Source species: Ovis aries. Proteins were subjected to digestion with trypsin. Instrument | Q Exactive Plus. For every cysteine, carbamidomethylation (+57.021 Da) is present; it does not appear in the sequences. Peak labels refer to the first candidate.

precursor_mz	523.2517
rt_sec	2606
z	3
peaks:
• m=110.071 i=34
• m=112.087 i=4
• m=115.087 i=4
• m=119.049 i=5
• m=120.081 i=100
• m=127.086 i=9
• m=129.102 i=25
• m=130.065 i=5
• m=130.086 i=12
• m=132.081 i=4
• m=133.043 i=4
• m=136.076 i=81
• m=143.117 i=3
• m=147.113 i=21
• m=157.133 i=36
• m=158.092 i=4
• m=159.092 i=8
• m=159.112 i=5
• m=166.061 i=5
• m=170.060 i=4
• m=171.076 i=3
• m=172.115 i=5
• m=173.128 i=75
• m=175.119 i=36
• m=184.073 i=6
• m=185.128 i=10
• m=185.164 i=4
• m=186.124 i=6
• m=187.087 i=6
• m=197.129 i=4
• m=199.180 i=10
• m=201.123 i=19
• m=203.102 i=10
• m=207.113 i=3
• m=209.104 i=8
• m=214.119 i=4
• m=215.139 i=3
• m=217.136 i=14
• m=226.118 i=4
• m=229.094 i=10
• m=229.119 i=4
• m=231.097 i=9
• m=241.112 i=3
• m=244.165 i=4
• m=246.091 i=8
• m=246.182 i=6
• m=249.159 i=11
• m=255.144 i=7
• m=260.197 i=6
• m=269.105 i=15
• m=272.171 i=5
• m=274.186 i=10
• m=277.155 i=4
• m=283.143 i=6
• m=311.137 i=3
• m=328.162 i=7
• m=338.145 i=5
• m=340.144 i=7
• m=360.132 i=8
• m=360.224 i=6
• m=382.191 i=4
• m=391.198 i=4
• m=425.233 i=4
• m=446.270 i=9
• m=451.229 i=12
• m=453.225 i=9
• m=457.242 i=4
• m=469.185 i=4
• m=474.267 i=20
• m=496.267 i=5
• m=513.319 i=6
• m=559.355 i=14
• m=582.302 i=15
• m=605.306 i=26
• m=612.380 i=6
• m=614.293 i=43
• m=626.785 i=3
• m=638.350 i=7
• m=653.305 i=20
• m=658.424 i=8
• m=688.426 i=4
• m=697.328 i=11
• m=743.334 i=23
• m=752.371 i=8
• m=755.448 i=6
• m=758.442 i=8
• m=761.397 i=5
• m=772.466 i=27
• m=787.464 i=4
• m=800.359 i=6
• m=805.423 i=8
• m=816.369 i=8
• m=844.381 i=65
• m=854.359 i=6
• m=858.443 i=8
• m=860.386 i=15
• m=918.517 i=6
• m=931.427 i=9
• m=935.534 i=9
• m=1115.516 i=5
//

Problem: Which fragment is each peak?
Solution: 147.113 -> y1 +K | 246.182 -> y2 +V | 360.224 -> y3 +N | 474.267 -> y4 +N | 605.306 -> y5 +M | 752.371 -> y6 +F | 1115.516 -> y9 +AEY | 626.785 -> y10^2 +H | 185.128 -> b2 +AL | 453.225 -> b4 +MH | 653.305 -> b6 +AE | 816.369 -> b7 +Y | 129.102 -> y1-H2O | 130.086 -> y1-NH3 | 457.242 -> y4-NH3 | 157.133 -> a2 | 425.233 -> a4 | 328.162 -> internal-NNV | 338.145 -> internal-HAE | 340.144 -> internal-MHA | 360.132 -> internal-MNN | 382.191 -> internal-LMH | 469.185 -> internal-MHAE | 110.071 -> Imm-H | 120.081 -> Imm-F | 136.076 -> Imm-Y

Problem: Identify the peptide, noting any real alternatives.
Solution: ALMHAEYFMNNVK
Estimated confidence: confident, 99%
Runners-up: none

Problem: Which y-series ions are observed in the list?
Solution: y1, y2, y3, y4, y5, y6, y9 and y10.